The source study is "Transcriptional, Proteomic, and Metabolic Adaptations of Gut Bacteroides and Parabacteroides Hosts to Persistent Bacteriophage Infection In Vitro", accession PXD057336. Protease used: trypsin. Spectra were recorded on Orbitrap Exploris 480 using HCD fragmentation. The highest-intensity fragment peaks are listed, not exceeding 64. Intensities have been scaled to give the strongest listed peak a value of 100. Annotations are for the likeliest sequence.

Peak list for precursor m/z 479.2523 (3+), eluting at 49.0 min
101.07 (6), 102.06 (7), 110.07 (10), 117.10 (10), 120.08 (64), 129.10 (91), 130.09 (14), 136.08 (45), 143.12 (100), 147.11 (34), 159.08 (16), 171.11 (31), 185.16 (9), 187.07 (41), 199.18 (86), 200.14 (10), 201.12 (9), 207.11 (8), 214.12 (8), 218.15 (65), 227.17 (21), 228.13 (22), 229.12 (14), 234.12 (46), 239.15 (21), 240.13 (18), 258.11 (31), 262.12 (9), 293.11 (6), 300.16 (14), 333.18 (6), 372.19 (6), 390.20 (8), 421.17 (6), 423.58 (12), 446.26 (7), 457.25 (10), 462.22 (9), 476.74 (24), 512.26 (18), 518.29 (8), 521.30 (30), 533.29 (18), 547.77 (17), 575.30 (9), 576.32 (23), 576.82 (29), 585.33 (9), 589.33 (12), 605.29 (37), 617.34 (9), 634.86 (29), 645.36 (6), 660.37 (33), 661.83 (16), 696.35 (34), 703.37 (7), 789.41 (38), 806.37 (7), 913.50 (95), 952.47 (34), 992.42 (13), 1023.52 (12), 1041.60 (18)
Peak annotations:
E immonium: 102.06
y1-H2O: 129.10
y1-NH3: 130.09
Y immonium: 136.08
y1: 147.11
a2: 199.18
y2-H2O: 200.14
y2-NH3: 201.12
y2: 218.15
b2: 227.17
internal DAA: 258.11
internal LDA: 300.16
y3: 333.18
y4-H2O: 372.19
y4: 390.20
internal DAAY: 421.17
y9 2+: 476.74
y10 2+: 512.26
y5: 518.29
y11 2+: 547.77
y6: 589.33
y12 2+: 605.29
y7: 660.37
y13 2+: 661.83
y8: 789.41
y9: 952.47
Rank 1: ILDAAYEAAKGDAK
Assignment confidence: 0.99
Modifications: none
Precursor mass error: -0.3 ppm
Explained intensity: 45%
Bond coverage: 13 of 13
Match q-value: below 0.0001
Neutral mass: 1434.735 Da
Order not fixed by the main ion series: none